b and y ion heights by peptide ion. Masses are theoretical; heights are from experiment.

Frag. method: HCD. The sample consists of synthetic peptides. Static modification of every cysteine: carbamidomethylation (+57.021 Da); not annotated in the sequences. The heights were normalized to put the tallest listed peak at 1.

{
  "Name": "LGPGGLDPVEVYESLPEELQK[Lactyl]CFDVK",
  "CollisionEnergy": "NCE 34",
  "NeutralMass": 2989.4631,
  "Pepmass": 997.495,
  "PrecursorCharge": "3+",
  "moz": [147.1128, 171.1128, 246.1812, 325.1870, 361.2082, 382.2085, 495.2926, 498.7446, 508.2766, 610.3195, 707.3723, 732.8556, 806.4407, 935.4833, 1034.5516, 1197.6150, 1326.6576, 1413.6897, 1526.7737],
  "abundance": [0.402, 0.015, 0.524, 0.099, 0.190, 0.137, 0.174, 0.076, 0.262, 0.485, 0.044, 0.030, 0.253, 0.744, 1.000, 0.195, 0.051, 0.072, 0.024],
  "assignment": ["y1", "b2", "y2", "b4", "y3", "b5", "b6", "y7^2+", "y4", "b7", "b8", "y11^2+", "b9", "b10", "b11", "b12", "b13", "b14", "b15"]
}

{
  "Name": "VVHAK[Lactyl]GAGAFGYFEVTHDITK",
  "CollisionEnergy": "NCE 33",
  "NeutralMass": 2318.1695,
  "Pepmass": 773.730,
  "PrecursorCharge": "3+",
  "moz": [147.1128, 248.1605, 307.1689, 336.2030, 357.6927, 361.2445, 396.7218, 407.2401, 432.2403, 471.7482, 476.2715, 505.7745, 534.2853, 545.2824, 607.3562, 613.3304, 615.8170, 626.8140, 655.3248, 664.3777, 714.3781, 728.8590, 735.4148, 792.4363, 813.4465, 863.4734, 942.4891, 979.9734, 1010.5418, 1061.0237, 1067.5632, 1089.5575, 1230.6266, 1252.6208, 1309.6423, 1377.6949, 1456.7107, 1506.7375, 1584.7693],
  "abundance": [0.263, 0.258, 0.039, 0.466, 0.050, 0.119, 0.064, 0.287, 0.178, 0.066, 0.305, 0.060, 0.066, 0.266, 0.344, 0.354, 0.051, 0.130, 0.116, 0.200, 0.753, 0.058, 0.243, 0.486, 0.699, 0.972, 0.761, 0.142, 0.226, 0.045, 1.000, 0.718, 0.402, 0.171, 0.403, 0.040, 0.094, 0.049, 0.053],
  "assignment": ["y1", "y2", "y5^2+", "b3", "y6^2+", "y3", "b8^2+", "b4", "b9^2+", "y8^2+", "y4", "b10^2+", "b11^2+", "y9^2+", "b5", "y5", "b12^2+", "y10^2+", "y11^2+", "b6", "y6", "y12^2+", "b7", "b8", "y7", "b9", "y8", "b18^2+", "b10", "y19^2+", "b11", "y9", "b12", "y10", "y11", "b13", "y12", "b14", "y14"]
}

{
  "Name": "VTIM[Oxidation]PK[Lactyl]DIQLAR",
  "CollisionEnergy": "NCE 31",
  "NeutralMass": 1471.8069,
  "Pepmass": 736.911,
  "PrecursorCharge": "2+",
  "moz": [175.1190, 201.1234, 314.2074, 359.2401, 458.2665, 461.2428, 487.2987, 506.7929, 557.7943, 580.3106, 600.3828, 687.3765, 715.4097, 758.4117, 873.4387, 915.5258, 986.5227, 1012.5786, 1159.6140, 1272.6980],
  "abundance": [0.680, 0.342, 0.233, 0.057, 0.010, 0.087, 0.063, 0.347, 0.004, 0.282, 0.067, 0.004, 0.098, 0.014, 0.020, 0.117, 0.033, 1.000, 0.190, 0.031],
  "assignment": ["y1", "b2", "b3", "y3", "y7^2+", "b4", "y4", "y8^2+", "b9^2+", "y9^2+", "y5", "y11^2+", "y6", "b6", "b7", "y7", "b8", "y8", "y9", "y10"]
}

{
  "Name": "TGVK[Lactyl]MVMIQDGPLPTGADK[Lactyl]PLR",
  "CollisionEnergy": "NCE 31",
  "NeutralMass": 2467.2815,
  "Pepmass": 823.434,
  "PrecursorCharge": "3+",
  "moz": [175.1190, 258.1448, 288.2030, 385.2558, 458.2609, 465.2562, 466.7508, 513.7825, 530.7801, 570.3246, 585.3719, 588.2936, 589.3014, 616.8043, 647.3617, 688.3698, 700.3988, 704.8752, 771.4359, 819.4103, 825.4465, 828.4574, 929.5051, 932.4944, 940.5009, 942.4657, 1026.5579, 1042.5238, 1060.5530, 1139.6418, 1147.5922, 1232.6013, 1236.6947, 1293.7162, 1408.7430, 1536.8016],
  "abundance": [0.230, 0.072, 0.026, 0.169, 0.159, 0.039, 0.017, 0.515, 0.029, 0.025, 0.270, 0.095, 0.130, 0.015, 0.012, 0.228, 0.081, 0.015, 0.041, 0.290, 0.008, 0.285, 0.127, 0.170, 0.012, 0.018, 1.000, 0.013, 0.022, 0.044, 0.012, 0.086, 0.036, 0.042, 0.018, 0.007],
  "assignment": ["y1", "b3", "y2", "y3", "b4", "y8^2+", "b8^2+", "y9^2+", "b9^2+", "y10^2+", "y4", "b10^2+", "b5", "b11^2+", "y12^2+", "b6", "y5", "y13^2+", "y6", "b7", "y15^2+", "y7", "y8", "b8", "y17^2+", "b18^2+", "y9", "b19^2+", "b9", "y10", "b21^2+", "b11", "y11", "y12", "y13", "y14"]
}

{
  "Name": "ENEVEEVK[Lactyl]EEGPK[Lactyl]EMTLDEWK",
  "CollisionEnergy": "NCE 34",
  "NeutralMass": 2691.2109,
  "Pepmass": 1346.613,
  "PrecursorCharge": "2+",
  "moz": [147.1128, 244.0928, 333.1921, 373.1354, 472.2038, 577.2617, 601.2464, 690.3457, 730.2890, 791.3934, 922.4339, 1051.4764, 1348.6454, 1405.6667],
  "abundance": [0.271, 0.763, 0.566, 1.000, 0.356, 0.478, 0.282, 0.389, 0.374, 0.616, 0.418, 0.305, 0.256, 0.492],
  "assignment": ["y1", "b2", "y2", "b3", "b4", "y4", "b5", "y5", "b6", "y6", "y7", "y8", "y10", "y11"]
}

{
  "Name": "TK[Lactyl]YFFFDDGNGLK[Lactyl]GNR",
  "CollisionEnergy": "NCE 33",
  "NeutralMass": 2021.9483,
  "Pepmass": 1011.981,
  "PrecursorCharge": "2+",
  "moz": [175.1190, 289.1619, 302.1711, 346.1833, 465.2344, 546.2994, 612.3028, 659.3835, 716.4050, 830.4479, 839.3934, 887.4694, 1002.4963, 1117.5232, 1264.5917, 1411.6600, 1558.7285, 1721.7919],
  "abundance": [0.180, 0.031, 1.000, 0.220, 0.539, 0.143, 0.049, 0.030, 0.121, 0.063, 0.025, 0.771, 0.376, 0.377, 0.468, 0.395, 0.304, 0.217],
  "assignment": ["y1", "y2", "b2", "y3", "b3", "y4", "b4", "y5", "y6", "y7", "b13^2+", "y8", "y9", "y10", "y11", "y12", "y13", "y14"]
}

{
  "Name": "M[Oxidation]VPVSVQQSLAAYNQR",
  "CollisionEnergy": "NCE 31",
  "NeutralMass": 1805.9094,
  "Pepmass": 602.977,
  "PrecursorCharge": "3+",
  "moz": [175.1190, 247.1111, 290.6455, 303.1775, 326.1641, 361.6826, 417.2205, 443.2323, 530.2643, 580.2838, 629.3327, 639.3335, 651.3209, 722.3580, 732.3837, 757.3913, 780.9101, 835.4421, 885.4499, 922.4741, 972.4819, 1050.5327, 1085.5659, 1178.5913, 1277.6597, 1364.6917, 1463.7601],
  "abundance": [0.371, 0.360, 0.023, 0.076, 0.069, 0.015, 0.170, 0.217, 0.114, 0.401, 0.146, 0.055, 0.727, 1.000, 0.020, 0.097, 0.094, 0.368, 0.026, 0.229, 0.041, 0.178, 0.007, 0.024, 0.003, 0.064, 0.004],
  "assignment": ["y1", "b2", "y4^2+", "y2", "y5^2+", "y6^2+", "y3", "b4", "b5", "y4", "b6", "y11^2+", "y5", "y6", "y13^2+", "b7", "y14^2+", "y7", "b8", "y8", "b9", "y9", "b10", "y10", "y11", "y12", "y13"]
}

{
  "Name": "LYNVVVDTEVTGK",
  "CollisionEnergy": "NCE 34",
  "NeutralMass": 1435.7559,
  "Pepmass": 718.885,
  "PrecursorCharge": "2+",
  "moz": [147.1128, 204.1343, 277.1547, 305.1819, 391.1976, 404.2504, 490.2660, 533.2930, 589.3344, 634.3406, 749.3676, 848.4360, 947.5044, 1046.5729, 1160.6157, 1323.6791],
  "abundance": [0.083, 0.130, 0.566, 0.455, 0.907, 0.244, 0.207, 0.072, 0.074, 0.311, 0.420, 0.793, 1.000, 0.225, 0.380, 0.036],
  "assignment": ["y1", "y2", "b2", "y3", "b3", "y4", "b4", "y5", "b5", "y6", "y7", "y8", "y9", "y10", "y11", "y12"]
}